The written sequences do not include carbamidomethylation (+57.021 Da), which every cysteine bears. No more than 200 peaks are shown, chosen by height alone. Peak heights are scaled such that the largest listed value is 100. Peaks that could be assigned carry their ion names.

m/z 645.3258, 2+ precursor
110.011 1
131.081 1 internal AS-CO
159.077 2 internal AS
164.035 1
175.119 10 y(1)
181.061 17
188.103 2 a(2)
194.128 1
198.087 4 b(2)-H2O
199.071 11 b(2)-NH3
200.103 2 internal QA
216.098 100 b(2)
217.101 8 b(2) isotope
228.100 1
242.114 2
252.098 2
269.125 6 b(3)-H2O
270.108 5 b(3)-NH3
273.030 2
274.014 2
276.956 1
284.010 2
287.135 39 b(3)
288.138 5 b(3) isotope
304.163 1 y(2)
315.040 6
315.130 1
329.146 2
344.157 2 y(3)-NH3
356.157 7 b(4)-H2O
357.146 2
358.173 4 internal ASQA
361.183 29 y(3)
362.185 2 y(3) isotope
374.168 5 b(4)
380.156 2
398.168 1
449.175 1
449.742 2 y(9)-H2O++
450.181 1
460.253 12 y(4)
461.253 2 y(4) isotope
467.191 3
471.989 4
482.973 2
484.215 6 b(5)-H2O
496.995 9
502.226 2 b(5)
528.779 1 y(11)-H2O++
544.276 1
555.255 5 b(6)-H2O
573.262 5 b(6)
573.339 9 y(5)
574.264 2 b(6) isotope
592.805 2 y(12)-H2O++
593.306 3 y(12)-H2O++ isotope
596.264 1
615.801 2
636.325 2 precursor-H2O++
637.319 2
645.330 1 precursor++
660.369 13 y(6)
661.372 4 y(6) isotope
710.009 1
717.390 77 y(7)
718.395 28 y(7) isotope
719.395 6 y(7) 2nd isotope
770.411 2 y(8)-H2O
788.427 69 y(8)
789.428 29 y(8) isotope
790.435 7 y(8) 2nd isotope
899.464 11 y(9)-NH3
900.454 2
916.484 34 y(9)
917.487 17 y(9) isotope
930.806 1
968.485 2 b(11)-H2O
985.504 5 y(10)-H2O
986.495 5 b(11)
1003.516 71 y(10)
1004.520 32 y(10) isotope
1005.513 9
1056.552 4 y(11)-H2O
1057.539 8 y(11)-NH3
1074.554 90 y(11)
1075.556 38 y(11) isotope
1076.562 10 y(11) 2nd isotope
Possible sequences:
- SQASQAGSLVGER [0.99]
PTMs: none
Molecular formula: C51H88N18O21
Monoisotopic mass: 1288.6371 Da
Precursor mass error: -0.1 ppm
Cleavages seen: 11 of 12
Source protein: B-cell CLL/lymphoma 6 member B protein (BCL6B, Q8N143)
Position in protein: 204-216
Protein's organism: Homo sapiens
Order taken from the database: S1-Q2

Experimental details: This one is from Homo sapiens. The fragments were produced by HCD.